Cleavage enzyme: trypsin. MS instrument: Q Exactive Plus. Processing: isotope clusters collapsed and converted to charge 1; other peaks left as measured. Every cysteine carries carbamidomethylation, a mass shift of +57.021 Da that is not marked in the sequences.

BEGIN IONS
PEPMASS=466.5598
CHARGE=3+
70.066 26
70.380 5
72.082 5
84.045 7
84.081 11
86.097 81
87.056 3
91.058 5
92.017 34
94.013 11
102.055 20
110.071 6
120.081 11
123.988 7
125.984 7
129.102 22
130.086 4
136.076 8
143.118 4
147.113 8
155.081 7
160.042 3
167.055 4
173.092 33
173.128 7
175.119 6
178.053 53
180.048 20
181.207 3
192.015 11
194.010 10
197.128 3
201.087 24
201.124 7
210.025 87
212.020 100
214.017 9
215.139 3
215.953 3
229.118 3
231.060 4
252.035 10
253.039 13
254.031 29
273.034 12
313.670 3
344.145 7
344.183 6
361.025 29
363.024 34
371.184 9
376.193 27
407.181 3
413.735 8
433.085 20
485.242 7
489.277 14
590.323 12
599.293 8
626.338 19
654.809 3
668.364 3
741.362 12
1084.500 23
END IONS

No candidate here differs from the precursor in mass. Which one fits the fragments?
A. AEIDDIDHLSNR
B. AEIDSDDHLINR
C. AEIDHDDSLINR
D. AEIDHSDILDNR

Which one? A, AEIDDIDHLSNR.

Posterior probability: 99%
Fragment annotation: 175.12 [y1+] | 376.19 [y3+] | 489.28 [y4+] | 626.34 [y5+] | 313.67 [y5++] | 741.36 [y6+] | 371.18 [y6++] | 485.24 [y8++] | 1084.50 [y9+] | 599.29 [y10++] | 201.09 [b2+] | 654.81 [y11-H2O++] | 173.09 [a2+] | 344.15 [internal-IDD] | 84.05 [imm. E-H2O] | 86.10 [imm. L/I] | 87.06 [imm. N] | 102.06 [imm. E] | 110.07 [imm. H]